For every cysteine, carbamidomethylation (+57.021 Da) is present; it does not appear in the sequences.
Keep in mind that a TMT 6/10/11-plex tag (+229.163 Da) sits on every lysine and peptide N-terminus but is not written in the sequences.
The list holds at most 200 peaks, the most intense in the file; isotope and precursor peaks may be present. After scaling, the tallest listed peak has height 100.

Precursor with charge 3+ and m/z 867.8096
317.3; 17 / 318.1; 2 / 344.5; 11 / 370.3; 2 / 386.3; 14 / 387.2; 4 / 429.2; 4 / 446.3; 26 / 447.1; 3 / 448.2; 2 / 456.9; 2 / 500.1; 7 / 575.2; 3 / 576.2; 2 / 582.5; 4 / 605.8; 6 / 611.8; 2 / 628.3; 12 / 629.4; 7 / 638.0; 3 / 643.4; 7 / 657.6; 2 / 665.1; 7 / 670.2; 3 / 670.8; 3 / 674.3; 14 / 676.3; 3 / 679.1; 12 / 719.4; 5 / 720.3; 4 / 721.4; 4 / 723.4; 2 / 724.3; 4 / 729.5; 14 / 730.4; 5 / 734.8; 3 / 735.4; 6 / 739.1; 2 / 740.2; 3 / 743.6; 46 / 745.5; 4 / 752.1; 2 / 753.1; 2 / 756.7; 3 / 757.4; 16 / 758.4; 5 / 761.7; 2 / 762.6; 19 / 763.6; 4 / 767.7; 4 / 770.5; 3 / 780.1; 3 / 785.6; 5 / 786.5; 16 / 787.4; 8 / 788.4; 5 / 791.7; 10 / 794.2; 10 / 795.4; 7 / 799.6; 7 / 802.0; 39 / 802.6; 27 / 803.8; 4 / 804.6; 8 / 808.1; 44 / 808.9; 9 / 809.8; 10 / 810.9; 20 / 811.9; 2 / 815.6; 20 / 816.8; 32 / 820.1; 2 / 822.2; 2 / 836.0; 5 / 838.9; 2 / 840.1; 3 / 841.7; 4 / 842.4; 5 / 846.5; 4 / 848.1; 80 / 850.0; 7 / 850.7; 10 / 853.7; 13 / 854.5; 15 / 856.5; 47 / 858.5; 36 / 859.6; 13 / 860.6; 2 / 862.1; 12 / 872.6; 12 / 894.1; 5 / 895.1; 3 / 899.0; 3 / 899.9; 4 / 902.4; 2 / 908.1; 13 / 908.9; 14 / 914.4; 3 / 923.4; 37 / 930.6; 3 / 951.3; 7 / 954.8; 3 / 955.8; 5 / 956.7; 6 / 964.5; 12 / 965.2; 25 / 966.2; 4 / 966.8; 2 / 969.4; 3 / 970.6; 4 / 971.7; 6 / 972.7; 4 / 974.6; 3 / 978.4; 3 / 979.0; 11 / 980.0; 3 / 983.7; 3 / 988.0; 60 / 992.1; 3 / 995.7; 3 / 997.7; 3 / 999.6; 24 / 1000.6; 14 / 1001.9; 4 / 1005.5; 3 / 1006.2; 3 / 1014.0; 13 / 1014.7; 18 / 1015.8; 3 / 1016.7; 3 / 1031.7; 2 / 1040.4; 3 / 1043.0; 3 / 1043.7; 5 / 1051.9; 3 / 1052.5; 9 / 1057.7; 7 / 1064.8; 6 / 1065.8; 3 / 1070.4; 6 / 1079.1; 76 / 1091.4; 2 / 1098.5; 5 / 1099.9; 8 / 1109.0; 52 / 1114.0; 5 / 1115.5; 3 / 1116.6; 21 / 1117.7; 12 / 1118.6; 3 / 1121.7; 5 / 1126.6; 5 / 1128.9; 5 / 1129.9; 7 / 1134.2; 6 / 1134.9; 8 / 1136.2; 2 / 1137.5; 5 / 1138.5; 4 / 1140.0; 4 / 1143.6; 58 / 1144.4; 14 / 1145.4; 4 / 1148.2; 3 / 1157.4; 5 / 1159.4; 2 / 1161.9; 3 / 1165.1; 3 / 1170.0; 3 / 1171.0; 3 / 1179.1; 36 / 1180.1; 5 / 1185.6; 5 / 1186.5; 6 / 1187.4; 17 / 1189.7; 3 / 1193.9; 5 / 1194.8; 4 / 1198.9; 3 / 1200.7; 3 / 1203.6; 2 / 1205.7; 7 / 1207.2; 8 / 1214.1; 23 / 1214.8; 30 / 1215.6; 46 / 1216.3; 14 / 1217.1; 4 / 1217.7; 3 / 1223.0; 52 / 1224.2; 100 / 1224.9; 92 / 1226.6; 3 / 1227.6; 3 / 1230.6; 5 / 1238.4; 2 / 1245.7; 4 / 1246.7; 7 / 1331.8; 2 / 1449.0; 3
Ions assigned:
317.3 → y3 +AAR
446.3 → y4 +E
575.2 → y5 +E
674.3 → y6 +V
858.5 → y8 +AL
1116.6 → y10 +EE
1245.7 → y11 +E
802.0 → y12++ +K
923.4 → y14++ +LE
1109.0 → y17++ +LEE
386.3 → b1 +R
628.3 → b3 +LE
757.4 → b4 +E
999.6 → b6 +LE
679.1 → b7++ +K
743.6 → b8++ +E
808.1 → b9++ +E
872.6 → b10++ +E
908.1 → b11++ +A
964.5 → b12++ +L
1014.0 → b13++ +V
1143.6 → b15++ +EE
762.6 → b15+++
1179.1 → b16++ +A
1214.1 → b17++ +A
729.5 → a4
862.1 → prec-H2O+++
387.2 → b1 M+1
447.1 → y4 M+1
758.4 → b4 M+1
859.6 → y8 M+1
1000.6 → b6 M+1
1117.7 → y10 M+1
Call: RLEELEKEEEALVEEAAR (prob. 99%)
Formula: C106[13C]8H191N27[15N]2O39
Calculated monoisotopic mass: 2600.4063 Da
Cleavages seen: 15 of 17
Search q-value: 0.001
Organism: Paratrimastix pyriformis
Precursor neutral mass: 2600.407 Da

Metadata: The specimen is from Paratrimastix pyriformis. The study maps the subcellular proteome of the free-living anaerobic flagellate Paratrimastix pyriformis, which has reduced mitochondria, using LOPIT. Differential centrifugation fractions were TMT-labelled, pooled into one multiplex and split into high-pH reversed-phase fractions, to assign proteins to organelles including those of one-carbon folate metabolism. Sample conditions: material: cells; tmt channels: differential centrifugation subcellular fractions (LOPIT). Digestion protease: trypsin. Instrument: Orbitrap Fusion (fragmentation by CID). Fragment tolerance: 0.5 m/z.